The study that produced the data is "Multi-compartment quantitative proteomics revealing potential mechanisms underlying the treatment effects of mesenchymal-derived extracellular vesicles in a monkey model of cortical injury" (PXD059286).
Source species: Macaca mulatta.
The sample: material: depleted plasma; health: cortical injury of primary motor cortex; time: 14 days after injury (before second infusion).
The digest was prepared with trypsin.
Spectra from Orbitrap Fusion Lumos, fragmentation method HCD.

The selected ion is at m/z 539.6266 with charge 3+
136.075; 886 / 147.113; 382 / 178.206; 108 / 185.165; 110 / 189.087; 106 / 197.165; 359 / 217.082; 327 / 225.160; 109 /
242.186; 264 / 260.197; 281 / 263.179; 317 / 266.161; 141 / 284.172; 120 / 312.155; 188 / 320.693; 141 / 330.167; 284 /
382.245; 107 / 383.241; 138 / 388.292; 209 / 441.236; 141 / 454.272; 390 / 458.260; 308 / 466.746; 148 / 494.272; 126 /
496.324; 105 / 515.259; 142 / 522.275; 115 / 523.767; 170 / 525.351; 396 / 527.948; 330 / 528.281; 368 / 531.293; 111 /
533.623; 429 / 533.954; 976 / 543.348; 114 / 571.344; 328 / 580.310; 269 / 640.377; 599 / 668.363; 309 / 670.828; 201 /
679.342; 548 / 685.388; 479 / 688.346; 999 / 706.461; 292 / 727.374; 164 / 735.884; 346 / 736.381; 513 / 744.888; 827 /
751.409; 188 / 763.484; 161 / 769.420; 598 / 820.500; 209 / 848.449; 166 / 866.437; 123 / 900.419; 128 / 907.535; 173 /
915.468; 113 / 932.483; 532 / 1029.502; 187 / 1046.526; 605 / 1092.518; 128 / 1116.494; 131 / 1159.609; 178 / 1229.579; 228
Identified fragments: 147.113 -> y1 | 260.197 -> y2 | 388.292 -> y3 | 525.351 -> y4 | 263.179 -> y4++ | 640.377 -> y5 | 320.693 -> y5++ | 769.420 -> y6 | 932.483 -> y7 | 466.746 -> y7++ | 1046.526 -> y8 | 523.767 -> y8++ | 1159.609 -> y9 | 580.310 -> y9++ | 688.346 -> y11++ | 744.888 -> y12++ | 242.186 -> b2 | 458.260 -> b4 | 571.344 -> b5 | 685.388 -> b6 | 848.449 -> b7 | 1092.518 -> b9 | 1229.579 -> b10 | 679.342 -> b11++ | 735.884 -> b12++ | 751.409 -> y6-H2O | 1029.502 -> y8-NH3 | 736.381 -> y12-NH3++ | 225.160 -> b2-NH3 | 441.236 -> b4-NH3 | 668.363 -> b6-NH3 | 670.828 -> b11-NH3++ | 727.374 -> b12-NH3++ | 543.348 -> a5 | 533.623 -> precursor-H2O+++ | 533.954 -> precursor-NH3+++ | 189.087 -> internal SE-CO | 217.082 -> internal SE | 266.161 -> internal HK | 312.155 -> internal LSE-H2O | 330.167 -> internal LSE | 494.272 -> internal DHKL | 136.075 -> Imm-Y
Peptide candidates:
* KLSEINYEDHKLK | confident
Chemical formula: C72H117N19O23
Matched intensity: 79%
Cleavages seen: 11 of 12
Observed mass: 1615.858 Da